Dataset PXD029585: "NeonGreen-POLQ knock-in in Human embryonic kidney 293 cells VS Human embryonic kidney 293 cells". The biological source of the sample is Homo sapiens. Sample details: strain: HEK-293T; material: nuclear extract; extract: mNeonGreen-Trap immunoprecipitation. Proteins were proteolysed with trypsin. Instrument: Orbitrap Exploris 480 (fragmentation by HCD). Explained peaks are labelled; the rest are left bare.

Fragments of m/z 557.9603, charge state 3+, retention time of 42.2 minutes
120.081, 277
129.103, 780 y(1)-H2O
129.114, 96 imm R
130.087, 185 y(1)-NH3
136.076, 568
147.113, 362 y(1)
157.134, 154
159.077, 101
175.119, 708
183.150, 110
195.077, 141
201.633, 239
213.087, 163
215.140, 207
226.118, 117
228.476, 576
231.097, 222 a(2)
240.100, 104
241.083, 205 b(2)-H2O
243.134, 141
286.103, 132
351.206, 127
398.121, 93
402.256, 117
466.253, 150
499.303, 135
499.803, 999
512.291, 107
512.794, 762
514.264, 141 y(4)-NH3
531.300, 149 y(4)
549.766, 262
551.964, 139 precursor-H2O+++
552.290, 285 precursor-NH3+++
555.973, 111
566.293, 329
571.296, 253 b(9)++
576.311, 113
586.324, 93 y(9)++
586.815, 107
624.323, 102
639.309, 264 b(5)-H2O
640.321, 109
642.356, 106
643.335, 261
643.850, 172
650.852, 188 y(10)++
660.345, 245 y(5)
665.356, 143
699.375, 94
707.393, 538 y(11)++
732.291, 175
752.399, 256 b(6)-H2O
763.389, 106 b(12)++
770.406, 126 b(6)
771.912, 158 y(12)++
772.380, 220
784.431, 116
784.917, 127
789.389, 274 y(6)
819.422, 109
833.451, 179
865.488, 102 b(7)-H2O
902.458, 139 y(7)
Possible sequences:
1) EELERILEENNRK: 99%
Mods: none; Molecular formula: C69H118N22O26; Monoisotopic mass: 1670.8588 Da; Backbone bonds with an ion: 9 of 12; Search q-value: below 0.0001; Protein: Arginine and glutamate-rich protein 1 (ARGLU1, Q9NWB6); Location: 199-211